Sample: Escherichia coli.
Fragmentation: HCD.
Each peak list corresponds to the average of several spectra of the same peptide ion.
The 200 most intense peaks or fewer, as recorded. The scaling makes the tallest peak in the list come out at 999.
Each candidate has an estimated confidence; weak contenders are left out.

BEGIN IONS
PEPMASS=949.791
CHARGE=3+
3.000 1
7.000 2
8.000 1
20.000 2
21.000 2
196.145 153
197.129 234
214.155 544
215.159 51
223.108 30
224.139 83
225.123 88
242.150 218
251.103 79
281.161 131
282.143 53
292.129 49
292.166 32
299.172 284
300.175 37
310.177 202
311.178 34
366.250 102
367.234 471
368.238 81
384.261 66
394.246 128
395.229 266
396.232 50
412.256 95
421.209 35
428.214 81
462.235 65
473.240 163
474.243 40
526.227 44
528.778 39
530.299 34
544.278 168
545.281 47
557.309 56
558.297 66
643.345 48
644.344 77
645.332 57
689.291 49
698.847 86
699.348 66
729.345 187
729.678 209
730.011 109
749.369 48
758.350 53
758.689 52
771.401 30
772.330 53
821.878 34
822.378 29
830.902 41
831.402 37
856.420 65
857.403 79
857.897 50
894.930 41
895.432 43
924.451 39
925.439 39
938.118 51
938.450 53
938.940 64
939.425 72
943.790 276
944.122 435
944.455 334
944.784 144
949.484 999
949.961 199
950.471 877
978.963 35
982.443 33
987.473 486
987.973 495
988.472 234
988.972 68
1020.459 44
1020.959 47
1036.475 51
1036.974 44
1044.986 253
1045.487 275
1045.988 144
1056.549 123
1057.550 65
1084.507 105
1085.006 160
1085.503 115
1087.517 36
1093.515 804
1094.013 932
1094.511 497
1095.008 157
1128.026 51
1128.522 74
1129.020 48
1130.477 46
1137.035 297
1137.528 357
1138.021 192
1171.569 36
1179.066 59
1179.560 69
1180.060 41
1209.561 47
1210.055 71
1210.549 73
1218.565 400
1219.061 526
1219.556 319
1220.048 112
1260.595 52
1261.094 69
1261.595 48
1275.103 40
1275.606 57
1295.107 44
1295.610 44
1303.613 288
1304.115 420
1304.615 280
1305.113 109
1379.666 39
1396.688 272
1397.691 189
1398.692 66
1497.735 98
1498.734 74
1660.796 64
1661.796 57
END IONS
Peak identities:
310.177: y2 +YK
473.240: y3 +Y
544.278: y4 +A
643.345: y5 +V
771.401: y6 +Q
1056.549: y8 +RE
528.778: y8++
1171.569: y9 +D
1396.688: y11 +PQ
698.847: y11++
1497.735: y12 +T
749.369: y12++
1660.796: y13 +Y
830.902: y13++
894.930: y14++ +Q
987.473: y16++ +GQ
1044.986: y17++ +N(deam)
1093.515: y18++ +P
1137.035: y19++ +S
1218.565: y20++ +Y
1275.103: y21++ +I
1303.613: y22++ +G
242.150: b2 +QI
299.172: b3 +G
412.256: b4 +I
292.166: y2-H2O
1379.666: y11-NH3
978.963: y16-NH3++
1036.475: y17-NH3++
1084.507: y18-H2O++
1085.006: y18-NH3++
1128.026: y19-H2O++
1209.561: y20-H2O++
1295.107: y22-NH3++
224.139: b2-H2O
225.123: b2-NH3
281.161: b3-H2O
282.143: b3-NH3
394.246: b4-H2O
395.229: b4-NH3
557.309: b5-H2O
558.297: b5-NH3
644.344: b6-H2O
856.420: b8-H2O
857.403: b8-NH3
1179.066: b21-H2O++
1260.595: b22-H2O++
214.155: a2
384.261: a4
943.790: precursor-H2O+++
223.108: int. YS-CO
251.103: int. YS
292.129: int. QY
421.209: int. GIYS
428.214: int. EQVA
462.235: int. QVAY
526.227: int. PN(deam)GQQ
689.291: int. PN(deam)GQQY
215.159: a2 13C
300.175: b3 13C
311.178: y2 13C
396.232: b4-NH3 13C
474.243: y3 13C
545.281: y4 13C
699.348: y11++ 13C
831.402: y13++ 13C
895.432: y14++ 13C
944.122: precursor-H2O+++ 13C
944.455: precursor-H2O+++ 13C2
944.784: precursor-H2O+++ 13C3
987.973: y16++ 13C
988.472: y16++ 13C2
988.972: y16++ 13C3
1036.974: y17-NH3++ 13C
1045.487: y17++ 13C
1045.988: y17++ 13C2
1057.550: y8 13C
1085.503: y18-NH3++ 13C
1094.013: y18++ 13C
1094.511: y18++ 13C2
1095.008: y18++ 13C3
1128.522: y19-H2O++ 13C
1129.020: y19-H2O++ 13C2
1137.528: y19++ 13C
1138.021: y19++ 13C2
1179.560: b21-H2O++ 13C
1180.060: b21-H2O++ 13C2
1210.055: y20-H2O++ 13C
1210.549: y20-H2O++ 13C2
1219.061: y20++ 13C
1219.556: y20++ 13C2
1220.048: y20++ 13C3
1261.094: b22-H2O++ 13C
1261.595: b22-H2O++ 13C2
1275.606: y21++ 13C
1295.610: y22-NH3++ 13C
1304.115: y22++ 13C
1304.615: y22++ 13C2
1305.113: y22++ 13C3
1397.691: y11 13C
1398.692: y11 13C2
1498.734: y12 13C
1661.796: y13 13C
Suggested sequence: QIGIYSPN(deam)GQQYTPQDREQVAYYK
Assignment confidence: 99%
Molecular formula: C127H187N33O42; Matched intensity: 77%